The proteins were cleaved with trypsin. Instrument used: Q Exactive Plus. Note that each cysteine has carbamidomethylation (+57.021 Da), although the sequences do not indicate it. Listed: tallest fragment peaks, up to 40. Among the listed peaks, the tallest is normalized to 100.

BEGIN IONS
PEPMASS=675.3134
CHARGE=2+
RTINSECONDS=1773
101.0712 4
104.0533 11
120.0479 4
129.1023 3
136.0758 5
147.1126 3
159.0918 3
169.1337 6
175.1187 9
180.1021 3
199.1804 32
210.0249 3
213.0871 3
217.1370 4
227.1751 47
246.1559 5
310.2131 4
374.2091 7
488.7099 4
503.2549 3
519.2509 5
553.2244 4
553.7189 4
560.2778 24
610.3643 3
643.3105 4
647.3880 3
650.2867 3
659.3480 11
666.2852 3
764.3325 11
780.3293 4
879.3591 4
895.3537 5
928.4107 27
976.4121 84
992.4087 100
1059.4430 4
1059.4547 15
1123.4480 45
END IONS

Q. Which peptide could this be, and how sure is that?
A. LLM[Oxidation]PDNMSQER [very strong, 98%]

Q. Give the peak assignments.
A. 101.0712 [imm Q], 104.0533 [imm M], 175.1187 [y1], 199.1804 [a2], 213.0871 [internal PD], 227.1751 [b2], 310.2131 [b3-CH4SO], 374.2091 [b3], 488.7099 [y8^2+], 519.2509 [y4], 553.2244 [y9-H2O^2+], 553.7189 [y9-NH3^2+], 643.3105 [p-CH4SO^2+], 650.2867 [y5], 764.3325 [y6], 879.3591 [y7], 976.4121 [y8], 1059.4547 [y9-CH4SO], 1123.4480 [y9]

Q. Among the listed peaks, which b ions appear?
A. b2 and b3.

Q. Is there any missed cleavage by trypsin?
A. None were missed.